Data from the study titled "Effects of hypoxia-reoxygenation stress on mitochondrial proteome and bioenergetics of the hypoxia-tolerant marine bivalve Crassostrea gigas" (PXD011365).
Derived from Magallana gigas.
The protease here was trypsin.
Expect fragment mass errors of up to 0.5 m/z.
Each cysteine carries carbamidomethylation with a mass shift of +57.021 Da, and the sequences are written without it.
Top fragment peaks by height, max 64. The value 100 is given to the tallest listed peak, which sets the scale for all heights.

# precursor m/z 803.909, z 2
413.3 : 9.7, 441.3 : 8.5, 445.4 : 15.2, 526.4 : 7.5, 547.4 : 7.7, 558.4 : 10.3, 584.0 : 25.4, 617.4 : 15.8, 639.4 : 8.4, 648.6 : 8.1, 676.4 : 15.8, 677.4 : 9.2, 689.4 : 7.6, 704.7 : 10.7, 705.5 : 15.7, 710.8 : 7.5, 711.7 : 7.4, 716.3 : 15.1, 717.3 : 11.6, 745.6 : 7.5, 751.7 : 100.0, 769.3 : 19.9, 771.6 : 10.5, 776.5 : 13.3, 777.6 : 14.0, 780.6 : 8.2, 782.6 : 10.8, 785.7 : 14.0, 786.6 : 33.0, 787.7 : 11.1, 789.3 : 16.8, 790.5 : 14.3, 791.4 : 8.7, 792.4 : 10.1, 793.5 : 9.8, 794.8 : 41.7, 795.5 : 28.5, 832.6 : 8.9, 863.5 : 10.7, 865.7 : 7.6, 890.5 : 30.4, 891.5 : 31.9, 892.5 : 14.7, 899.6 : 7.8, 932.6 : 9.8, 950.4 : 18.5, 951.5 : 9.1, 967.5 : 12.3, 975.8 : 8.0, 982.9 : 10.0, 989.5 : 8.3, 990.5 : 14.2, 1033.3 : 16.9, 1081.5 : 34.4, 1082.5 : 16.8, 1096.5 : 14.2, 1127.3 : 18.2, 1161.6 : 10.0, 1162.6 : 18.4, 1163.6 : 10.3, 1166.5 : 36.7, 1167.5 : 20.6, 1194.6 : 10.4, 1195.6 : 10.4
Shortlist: {"GQNLIMSSSMINVGR": "very strong"}
PTMs: none
Molecular formula: C65H115N21O22S2
Calculated monoisotopic mass: 1605.7967 Da
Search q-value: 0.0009
Neutral mass: 1605.803 Da
Order not fixed by the main ion series: G1-L4, N12-R15
Peak identities: 794.8 p-H2O²⁺ | 1081.5 y10 | 950.4 y9 | 1162.6 b11 | 1082.5 y10 isotope | 445.4 y4 | 776.5 y7 | 863.5 y8 | 1194.6 y11 | 1163.6 b11 isotope | 558.4 y5 | 413.3 b4 | 951.5 y9 isotope | 639.4 b6-H2O | 689.4 y6 | 526.4 b5